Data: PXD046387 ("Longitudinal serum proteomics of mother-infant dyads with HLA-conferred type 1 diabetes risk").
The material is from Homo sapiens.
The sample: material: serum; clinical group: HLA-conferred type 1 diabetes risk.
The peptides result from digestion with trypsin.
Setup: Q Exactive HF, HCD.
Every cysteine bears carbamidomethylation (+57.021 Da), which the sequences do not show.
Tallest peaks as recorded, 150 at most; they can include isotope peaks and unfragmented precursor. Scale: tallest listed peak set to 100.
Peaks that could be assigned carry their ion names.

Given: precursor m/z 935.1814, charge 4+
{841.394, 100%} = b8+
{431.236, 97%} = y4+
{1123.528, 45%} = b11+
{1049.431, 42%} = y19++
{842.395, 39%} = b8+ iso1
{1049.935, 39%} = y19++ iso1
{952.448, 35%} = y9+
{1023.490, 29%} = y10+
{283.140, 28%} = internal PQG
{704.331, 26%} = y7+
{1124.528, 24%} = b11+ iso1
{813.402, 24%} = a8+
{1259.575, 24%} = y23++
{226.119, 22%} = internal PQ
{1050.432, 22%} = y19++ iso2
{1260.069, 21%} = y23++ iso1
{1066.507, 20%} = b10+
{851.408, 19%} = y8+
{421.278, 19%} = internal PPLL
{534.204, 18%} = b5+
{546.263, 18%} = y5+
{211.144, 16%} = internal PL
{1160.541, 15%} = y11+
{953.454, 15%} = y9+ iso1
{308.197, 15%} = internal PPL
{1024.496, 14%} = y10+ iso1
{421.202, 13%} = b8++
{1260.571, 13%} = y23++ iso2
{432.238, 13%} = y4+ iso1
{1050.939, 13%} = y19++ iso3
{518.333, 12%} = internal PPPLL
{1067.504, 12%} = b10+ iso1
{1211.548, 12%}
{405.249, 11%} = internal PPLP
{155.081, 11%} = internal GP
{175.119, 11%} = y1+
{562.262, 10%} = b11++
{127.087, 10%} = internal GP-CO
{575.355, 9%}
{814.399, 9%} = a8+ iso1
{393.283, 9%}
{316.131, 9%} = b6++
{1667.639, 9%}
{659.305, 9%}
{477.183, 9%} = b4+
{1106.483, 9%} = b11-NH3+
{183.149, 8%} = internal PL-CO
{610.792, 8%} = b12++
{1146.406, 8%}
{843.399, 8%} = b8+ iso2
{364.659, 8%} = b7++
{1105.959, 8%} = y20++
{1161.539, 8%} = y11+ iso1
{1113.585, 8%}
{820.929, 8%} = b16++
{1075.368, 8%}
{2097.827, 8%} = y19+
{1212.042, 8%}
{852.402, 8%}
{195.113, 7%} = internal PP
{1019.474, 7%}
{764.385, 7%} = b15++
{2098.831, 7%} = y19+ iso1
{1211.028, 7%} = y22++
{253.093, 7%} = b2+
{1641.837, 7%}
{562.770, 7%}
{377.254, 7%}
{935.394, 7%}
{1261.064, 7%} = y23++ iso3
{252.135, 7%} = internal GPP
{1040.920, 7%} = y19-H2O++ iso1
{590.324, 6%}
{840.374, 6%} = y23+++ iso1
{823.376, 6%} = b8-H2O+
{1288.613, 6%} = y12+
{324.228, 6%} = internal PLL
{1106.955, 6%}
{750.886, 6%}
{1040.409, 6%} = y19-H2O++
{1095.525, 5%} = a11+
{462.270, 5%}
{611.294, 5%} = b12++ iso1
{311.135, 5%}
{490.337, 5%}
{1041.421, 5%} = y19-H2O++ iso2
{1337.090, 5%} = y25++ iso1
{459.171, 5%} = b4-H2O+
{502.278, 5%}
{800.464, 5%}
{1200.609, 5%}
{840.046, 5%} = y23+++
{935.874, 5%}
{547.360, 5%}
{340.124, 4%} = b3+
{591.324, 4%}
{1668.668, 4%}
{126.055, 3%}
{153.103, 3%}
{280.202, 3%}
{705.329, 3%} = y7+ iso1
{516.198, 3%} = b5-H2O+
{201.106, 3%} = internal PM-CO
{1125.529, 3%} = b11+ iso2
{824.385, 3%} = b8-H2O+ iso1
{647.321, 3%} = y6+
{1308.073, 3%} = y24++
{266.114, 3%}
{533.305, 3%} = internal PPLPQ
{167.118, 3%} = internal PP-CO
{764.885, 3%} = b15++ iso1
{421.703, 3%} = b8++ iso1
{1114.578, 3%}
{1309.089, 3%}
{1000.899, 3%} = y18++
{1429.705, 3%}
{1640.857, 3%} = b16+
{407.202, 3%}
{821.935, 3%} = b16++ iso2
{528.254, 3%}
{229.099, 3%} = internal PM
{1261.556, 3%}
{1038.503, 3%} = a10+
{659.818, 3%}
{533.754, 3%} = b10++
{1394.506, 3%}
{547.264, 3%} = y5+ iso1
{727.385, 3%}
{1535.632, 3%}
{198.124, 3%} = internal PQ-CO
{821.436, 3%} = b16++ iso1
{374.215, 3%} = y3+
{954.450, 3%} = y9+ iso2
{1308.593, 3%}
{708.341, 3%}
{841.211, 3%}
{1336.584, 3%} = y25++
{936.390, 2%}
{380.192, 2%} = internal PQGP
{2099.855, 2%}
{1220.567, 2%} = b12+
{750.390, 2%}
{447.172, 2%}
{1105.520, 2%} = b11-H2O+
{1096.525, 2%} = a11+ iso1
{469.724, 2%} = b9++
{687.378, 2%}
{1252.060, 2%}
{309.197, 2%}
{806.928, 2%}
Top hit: DHSHGPPLPQGPPPLLPMSCSSCQHATFGTN(deam)GAQR, 99%
Chemical formula: C158H241N49O51S3
Monoisotopic mass: 3736.6933 Da
Matched intensity: 83%
Protein: Histidine-rich glycoprotein (HRG, P04196)
Location: 305-339
Protein's organism: Homo sapiens
Observed mass: 3736.696 Da
Residues whose order the peaks leave open: D1-H2, P14-L15, M18-C23, A33-Q34